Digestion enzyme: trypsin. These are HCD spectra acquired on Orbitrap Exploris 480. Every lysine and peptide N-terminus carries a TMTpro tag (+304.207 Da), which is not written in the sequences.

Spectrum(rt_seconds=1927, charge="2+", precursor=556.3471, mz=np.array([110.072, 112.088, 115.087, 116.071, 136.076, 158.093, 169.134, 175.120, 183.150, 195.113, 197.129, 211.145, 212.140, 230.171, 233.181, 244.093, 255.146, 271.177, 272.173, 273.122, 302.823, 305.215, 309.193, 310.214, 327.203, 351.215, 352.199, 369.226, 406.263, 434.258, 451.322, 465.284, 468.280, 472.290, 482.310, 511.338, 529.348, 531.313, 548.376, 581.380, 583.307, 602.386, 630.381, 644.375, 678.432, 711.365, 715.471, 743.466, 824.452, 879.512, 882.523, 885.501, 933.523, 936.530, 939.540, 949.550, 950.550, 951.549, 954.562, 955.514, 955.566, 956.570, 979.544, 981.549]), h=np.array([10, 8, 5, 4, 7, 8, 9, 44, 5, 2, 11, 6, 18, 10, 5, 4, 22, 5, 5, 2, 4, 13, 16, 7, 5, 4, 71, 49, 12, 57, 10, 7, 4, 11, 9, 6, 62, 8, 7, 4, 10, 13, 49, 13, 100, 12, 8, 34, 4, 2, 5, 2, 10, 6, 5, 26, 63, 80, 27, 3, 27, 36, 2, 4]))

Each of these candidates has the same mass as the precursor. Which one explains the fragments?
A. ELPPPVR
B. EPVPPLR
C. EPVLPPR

Answer: C (EPVLPPR).

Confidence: 0.99
Ion assignments:
* 175.120 = y(1)
* 272.173 = y(2)
* 369.226 = y(3)
* 482.310 = y(4)
* 581.380 = y(5)
* 678.432 = y(6)
* 434.258 = b(1)
* 531.313 = b(2)
* 630.381 = b(3)
* 743.466 = b(4)
* 158.093 = y(1)-NH3
* 255.146 = y(2)-NH3
* 351.215 = y(3)-H2O
* 352.199 = y(3)-NH3
* 465.284 = y(4)-NH3
* 406.263 = a(1)
* 602.386 = a(3)
* 715.471 = a(4)
* 169.134 = PV-CO internal
* 183.150 = LP-CO internal
* 195.113 = PP internal
* 197.129 = PV internal
* 211.145 = LP internal
* 310.214 = PVL internal
* 112.088 = R-NH3 immonium
* 305.215 = intact tag